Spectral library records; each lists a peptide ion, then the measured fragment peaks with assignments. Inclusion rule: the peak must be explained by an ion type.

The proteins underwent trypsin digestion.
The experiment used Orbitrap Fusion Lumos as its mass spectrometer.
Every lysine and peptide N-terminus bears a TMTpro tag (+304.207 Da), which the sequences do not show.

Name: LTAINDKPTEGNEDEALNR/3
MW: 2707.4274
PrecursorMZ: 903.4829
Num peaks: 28
305.214 12 cleaved tag
390.304 12 a1
418.298 32 b1
473.281 28 y4
519.346 27 b2
572.371 8 b3-H2O
590.383 23 b3
602.325 67 y5
682.922 62 b7++
703.467 23 b4
717.351 10 y6
817.507 10 b5
846.491 27 b10++
888.955 100 y13++
897.479 39 prec-H2O+++
932.533 49 b6
946.468 20 y14++
996.546 8 b13++
1003.483 12 y15++
1017.456 45 y9
1045.552 8 b14-NH3++
1054.062 19 b14++
1060.027 11 y16++
1118.586 11 b15++
1146.076 28 y18++
1154.095 8 b16++
1344.600 88 y12
1776.896 9 y13
Posterior probability: 99%

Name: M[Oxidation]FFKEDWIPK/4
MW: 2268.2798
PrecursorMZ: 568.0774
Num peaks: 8
120.080 33 imm F
274.689 22 y2++
451.320 72 y1
548.372 100 y2
589.846 29 b4++
599.322 16 b2
654.372 19 b5++
711.880 72 b6++
Posterior probability: 99%

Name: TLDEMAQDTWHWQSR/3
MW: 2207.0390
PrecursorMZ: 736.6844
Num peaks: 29
159.092 14 imm W
175.119 21 y1
200.103 5 internal-AQ
244.091 7 internal-QD
262.150 9 y2
305.216 7 cleaved tag
324.145 6 internal-WH
357.178 27 y5++
390.209 17 y3
406.261 12 b1
441.706 5 y6-NH3++
450.215 7 y6++
500.741 12 y7++
519.346 16 b2
576.288 54 y4
634.372 45 b3
713.346 63 y5
763.414 100 b4
894.456 40 b5
899.425 27 y6
965.490 30 b6
983.442 8 y7-NH3
1000.469 31 y7
1115.499 23 y8
1208.577 10 b8
1226.531 13 y9-NH3
1243.555 15 y9
1314.598 25 y10
1574.680 7 y12
Posterior probability: 99%

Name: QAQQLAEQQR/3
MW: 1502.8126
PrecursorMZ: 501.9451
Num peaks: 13
286.150 11 y2-NH3
303.174 9 y2
305.214 46 cleaved tag
414.212 8 y3-NH3
431.235 13 y3
433.273 100 b1
504.309 58 b2
560.278 31 y4
631.315 90 y5
632.373 38 b3
744.402 41 y6
760.423 21 b4
872.467 18 y7
Posterior probability: 99%

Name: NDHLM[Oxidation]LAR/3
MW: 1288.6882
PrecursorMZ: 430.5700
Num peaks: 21
110.071 49 imm H
175.119 16 y1
229.129 10 y2-NH3
246.156 7 y2
327.170 8 b3-H2O++
336.175 45 b3++
359.239 13 y3
392.718 10 b4++
409.237 17 prec-CH4SO+++
419.257 8 b1
442.277 78 y4-CH4SO
466.234 8 b5++
506.275 12 y4
534.284 100 b2
555.360 55 y5-CH4SO
619.358 11 y5
643.348 9 a3
653.334 4 b3-H2O
671.342 19 b3
692.418 11 y6-CH4SO
807.446 9 y7-CH4SO
Posterior probability: 99%